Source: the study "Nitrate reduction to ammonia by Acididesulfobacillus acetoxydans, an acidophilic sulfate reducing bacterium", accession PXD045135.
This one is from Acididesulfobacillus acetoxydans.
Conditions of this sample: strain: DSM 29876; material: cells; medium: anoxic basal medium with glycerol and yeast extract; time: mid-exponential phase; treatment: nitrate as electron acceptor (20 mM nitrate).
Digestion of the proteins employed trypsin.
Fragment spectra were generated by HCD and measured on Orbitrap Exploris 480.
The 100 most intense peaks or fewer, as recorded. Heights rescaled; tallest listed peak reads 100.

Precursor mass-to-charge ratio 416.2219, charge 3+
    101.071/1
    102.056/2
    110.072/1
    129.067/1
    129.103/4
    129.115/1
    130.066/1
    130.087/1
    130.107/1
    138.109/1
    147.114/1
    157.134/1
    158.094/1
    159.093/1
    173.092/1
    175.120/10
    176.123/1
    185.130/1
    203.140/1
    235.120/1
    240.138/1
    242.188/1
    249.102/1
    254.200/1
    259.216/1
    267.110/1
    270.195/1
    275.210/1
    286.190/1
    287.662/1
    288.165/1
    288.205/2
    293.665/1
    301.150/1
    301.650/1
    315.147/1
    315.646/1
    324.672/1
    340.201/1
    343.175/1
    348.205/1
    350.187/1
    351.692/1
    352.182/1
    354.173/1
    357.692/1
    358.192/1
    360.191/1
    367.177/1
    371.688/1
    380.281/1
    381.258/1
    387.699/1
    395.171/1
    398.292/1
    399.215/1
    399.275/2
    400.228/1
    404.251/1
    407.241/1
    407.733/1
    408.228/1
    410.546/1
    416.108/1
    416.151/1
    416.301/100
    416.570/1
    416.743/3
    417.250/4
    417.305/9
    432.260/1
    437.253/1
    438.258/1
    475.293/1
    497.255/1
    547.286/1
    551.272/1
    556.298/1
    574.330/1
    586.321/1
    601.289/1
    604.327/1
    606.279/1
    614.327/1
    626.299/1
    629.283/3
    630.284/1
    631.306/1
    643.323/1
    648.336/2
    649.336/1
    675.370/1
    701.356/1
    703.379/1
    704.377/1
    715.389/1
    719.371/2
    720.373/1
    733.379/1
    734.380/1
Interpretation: KAWQEEAEKK - high
PTMs: none
Calculated monoisotopic mass: 1245.6354 Da
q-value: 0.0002
From protein: VWA containing CoxE protein (DEACI_0221, A0A8S0W9V6)
Species: Acididesulfobacillus acetoxydans
Measured neutral mass: 1245.644 Da
Matched peaks: 147.11 y1 | 275.21 y2 | 138.11 y2²⁺ | 404.25 y3 | 475.29 y4 | 604.33 y5 | 733.38 y6 | 643.32 b5 | 129.10 y1-H2O | 130.09 y1-NH3 | 586.32 y5-H2O | 293.67 y5-H2O²⁺ | 551.27 y9-NH3²⁺ | 497.26 b4-NH3 | 626.30 b5-NH3 | 410.55 parent-NH3³⁺ | 101.07 Imm-Q | 102.06 Imm-E | 159.09 Imm-W | 734.38 y6 iso1